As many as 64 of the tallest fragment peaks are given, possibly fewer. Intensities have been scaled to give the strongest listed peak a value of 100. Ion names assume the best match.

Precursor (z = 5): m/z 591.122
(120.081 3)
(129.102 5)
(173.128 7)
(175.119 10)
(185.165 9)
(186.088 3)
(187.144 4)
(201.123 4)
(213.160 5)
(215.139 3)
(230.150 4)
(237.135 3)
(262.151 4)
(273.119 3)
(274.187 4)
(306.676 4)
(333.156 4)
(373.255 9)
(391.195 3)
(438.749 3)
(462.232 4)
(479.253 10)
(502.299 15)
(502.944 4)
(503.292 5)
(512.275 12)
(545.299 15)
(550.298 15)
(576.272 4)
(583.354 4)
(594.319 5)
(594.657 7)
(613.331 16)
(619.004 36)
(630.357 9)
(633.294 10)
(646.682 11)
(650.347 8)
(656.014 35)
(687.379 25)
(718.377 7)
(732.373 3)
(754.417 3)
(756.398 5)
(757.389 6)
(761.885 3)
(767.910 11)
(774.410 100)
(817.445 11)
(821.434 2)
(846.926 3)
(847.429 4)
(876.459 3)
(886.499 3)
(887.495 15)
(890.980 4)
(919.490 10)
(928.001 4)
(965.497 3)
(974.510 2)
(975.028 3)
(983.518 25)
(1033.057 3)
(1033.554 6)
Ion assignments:
F immonium	120.08
IS-CO internal	173.13
y1	175.12
VI-CO internal	185.17
GQ internal	186.09
a2	187.14
IS internal	201.12
VI internal	213.16
b2	215.14
TK internal	230.15
HV internal	237.14
SGQ internal	273.12
y2	274.19
y5-H2O++	306.68
FGQ internal	333.16
y3	373.26
b8++	438.75
b13+++	479.25
y4	502.30
b14+++	512.28
b15+++	545.30
b16+++	594.32
b16+++ iso1	594.66
b17+++	613.33
y5	630.36
b18+++	656.01
y6	687.38
b13++	718.38
y7-H2O	756.40
y7-NH3	757.39
b14++	767.91
y7	774.41
b15++	817.45
y8	887.50
b16++	890.98
b17++	919.49
b18-H2O++	974.51
b18++	983.52
b19++	1033.06
b19++ iso1	1033.55
Proposed peptide: ITTKPTPHLDGHHVVFGQVISGQEVVR (near certain)
Molecular formula: C132H211N39O38; Cleavages seen: 16 of 26; From protein: Peptidyl-prolyl cis-trans isomerase G (Ppig, A2AR02); Taxon: Mus musculus; Cleavage: one end was not made by the enzyme

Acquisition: The sample was obtained from Mus musculus. Peptides were generated by digestion with trypsin. The instrument in this experiment was Q Exactive; ions were fragmented by HCD.